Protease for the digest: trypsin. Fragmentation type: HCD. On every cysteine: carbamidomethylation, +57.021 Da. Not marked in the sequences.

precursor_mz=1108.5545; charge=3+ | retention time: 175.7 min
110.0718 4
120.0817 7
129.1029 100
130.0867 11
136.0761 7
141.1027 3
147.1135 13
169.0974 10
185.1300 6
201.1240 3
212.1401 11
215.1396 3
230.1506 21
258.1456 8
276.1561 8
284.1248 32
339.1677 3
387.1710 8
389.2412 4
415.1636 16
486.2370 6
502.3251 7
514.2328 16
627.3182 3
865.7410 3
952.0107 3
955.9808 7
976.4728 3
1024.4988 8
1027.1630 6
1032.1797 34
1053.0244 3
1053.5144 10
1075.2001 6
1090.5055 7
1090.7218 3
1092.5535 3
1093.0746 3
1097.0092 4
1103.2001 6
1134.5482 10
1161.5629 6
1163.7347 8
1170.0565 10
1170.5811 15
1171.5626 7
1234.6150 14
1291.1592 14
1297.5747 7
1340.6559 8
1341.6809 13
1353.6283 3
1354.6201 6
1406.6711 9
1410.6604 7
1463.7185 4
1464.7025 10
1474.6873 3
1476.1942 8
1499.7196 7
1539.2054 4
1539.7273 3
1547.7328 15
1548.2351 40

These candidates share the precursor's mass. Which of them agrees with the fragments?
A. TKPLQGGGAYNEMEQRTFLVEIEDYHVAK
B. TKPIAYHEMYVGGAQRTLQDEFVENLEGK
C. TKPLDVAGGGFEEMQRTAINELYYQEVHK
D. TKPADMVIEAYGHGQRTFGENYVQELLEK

D fits best. Series b and y, matched ions: 3 for A, 4 for B, 4 for C and 15 for D.

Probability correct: 99%
What each peak is:
147.11 y1
276.16 y2
389.24 y3
502.33 y4
955.98 y16^2+
1024.50 y17^2+
1053.02 y18^2+
1134.55 y19^2+
1170.06 y20^2+
1234.62 y21^2+
1291.16 y22^2+
1340.66 y23^2+
1463.72 y25^2+
1547.73 y27^2+
230.15 b2
129.10 y1-H2O
130.09 y1-NH3
258.15 y2-H2O
1161.56 y20-NH3^2+
212.14 b2-H2O
284.12 int. PAD
415.16 int. PADM
514.23 int. PADMV
627.32 int. PADMVI
110.07 H immonium
120.08 F immonium
136.08 Y immonium
1548.24 y27^2+ M+1